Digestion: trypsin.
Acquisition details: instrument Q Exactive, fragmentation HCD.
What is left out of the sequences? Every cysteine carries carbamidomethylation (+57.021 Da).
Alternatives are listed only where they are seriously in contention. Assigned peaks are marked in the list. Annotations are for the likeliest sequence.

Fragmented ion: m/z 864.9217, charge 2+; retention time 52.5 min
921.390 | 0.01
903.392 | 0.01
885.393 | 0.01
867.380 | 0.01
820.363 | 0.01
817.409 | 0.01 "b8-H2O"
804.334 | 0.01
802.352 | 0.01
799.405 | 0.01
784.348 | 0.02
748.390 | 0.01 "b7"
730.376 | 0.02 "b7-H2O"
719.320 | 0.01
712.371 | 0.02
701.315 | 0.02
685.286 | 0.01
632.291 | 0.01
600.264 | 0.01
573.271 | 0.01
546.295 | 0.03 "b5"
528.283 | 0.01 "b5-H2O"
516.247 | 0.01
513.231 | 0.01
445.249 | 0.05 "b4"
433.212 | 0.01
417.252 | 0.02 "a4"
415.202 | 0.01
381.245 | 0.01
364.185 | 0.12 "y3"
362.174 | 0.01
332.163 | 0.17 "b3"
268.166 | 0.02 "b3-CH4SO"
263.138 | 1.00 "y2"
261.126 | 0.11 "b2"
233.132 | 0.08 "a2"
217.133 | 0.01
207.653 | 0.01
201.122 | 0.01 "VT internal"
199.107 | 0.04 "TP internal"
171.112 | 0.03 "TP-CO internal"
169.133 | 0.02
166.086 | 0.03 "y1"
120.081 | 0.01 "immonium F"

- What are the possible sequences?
  M(+15.99)IAITTTSGTGSEVTPF, 99%